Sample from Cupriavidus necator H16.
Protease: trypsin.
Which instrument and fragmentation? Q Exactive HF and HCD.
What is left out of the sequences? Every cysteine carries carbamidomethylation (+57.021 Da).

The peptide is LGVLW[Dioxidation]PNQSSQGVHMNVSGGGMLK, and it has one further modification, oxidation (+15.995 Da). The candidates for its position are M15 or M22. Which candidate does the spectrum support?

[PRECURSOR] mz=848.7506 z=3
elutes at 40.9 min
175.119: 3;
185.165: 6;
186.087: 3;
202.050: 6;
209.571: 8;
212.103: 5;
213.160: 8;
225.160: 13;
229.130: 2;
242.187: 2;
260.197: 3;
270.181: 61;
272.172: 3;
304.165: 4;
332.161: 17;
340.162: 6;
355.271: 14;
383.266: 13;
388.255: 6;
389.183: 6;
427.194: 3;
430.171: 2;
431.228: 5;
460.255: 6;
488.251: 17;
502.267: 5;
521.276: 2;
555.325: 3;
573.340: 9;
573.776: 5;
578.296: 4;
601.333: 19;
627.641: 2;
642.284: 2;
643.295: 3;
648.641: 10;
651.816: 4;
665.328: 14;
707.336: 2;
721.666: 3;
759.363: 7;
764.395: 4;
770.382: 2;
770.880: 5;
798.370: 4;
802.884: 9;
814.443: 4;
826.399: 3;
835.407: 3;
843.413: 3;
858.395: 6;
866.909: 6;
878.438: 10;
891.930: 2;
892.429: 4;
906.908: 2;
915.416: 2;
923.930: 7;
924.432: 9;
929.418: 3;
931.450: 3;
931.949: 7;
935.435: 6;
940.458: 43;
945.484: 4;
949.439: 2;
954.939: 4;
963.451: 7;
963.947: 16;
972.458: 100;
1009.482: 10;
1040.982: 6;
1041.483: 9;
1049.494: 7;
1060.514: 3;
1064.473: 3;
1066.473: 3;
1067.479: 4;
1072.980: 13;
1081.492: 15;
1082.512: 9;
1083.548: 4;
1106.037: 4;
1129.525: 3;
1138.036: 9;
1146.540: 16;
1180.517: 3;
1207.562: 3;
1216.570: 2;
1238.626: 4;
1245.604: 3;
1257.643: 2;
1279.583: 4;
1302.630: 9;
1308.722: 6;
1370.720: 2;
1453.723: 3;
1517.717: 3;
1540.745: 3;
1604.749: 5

M22 carries the modification: LGVLW[Dioxidation]PNQSSQGVHMNVSGGGM[Oxidation]LK. On the basis of y_7 at 665.328, y_9 at 878.438 and b_17^2+ at 940.458, the site that fits is M22, not M15.

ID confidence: 0.90
Fragment ions:
185.165 internal VL-28
186.087 internal QG
212.103 internal PN
213.160 internal VL
242.187 a_3
260.197 y_2
270.181 b_3
304.165 internal LW[Dioxidation]-28
332.161 internal LW[Dioxidation]
340.162 internal PNQ
355.271 a_4
383.266 b_4
427.194 internal PNQS
430.171 internal W[Dioxidation]PN
431.228 internal VLW[Dioxidation]
488.251 internal GVLW[Dioxidation]
521.276 y_5
573.340 a_5
573.776 y_11^2+
578.296 y_6
601.333 b_5
642.284 internal PNQSSQ
651.816 y_13^2+
665.328 y_7
707.336 y_14-17^2+
759.363 y_15^2+
764.395 y_8
770.880 y_16-64^2+
802.884 y_16^2+
814.443 y_9-64
858.395 y_17-17^2+
866.909 y_17^2+
878.438 y_9
891.930 y_18-64^2+
892.429 y_18-64^2+ isotope
915.416 y_18-17^2+
923.930 y_18^2+
924.432 y_18^2+ isotope
931.450 b_17-18^2+
931.949 b_17-17^2+
940.458 b_17^2+
945.484 y_10-64
963.451 y_19-18^2+
963.947 y_19-17^2+
972.458 y_19^2+
1009.482 y_10
1049.494 y_20-64^2+
1072.980 y_20-17^2+
1081.492 y_20^2+
1106.037 y_21-64^2+
1138.036 y_21^2+
1146.540 y_11
1207.562 y_23-17^2+
1238.626 y_13-64
1245.604 y_12
1302.630 y_13
1453.723 y_15-64
1517.717 y_15
1540.745 y_16-64
1604.749 y_16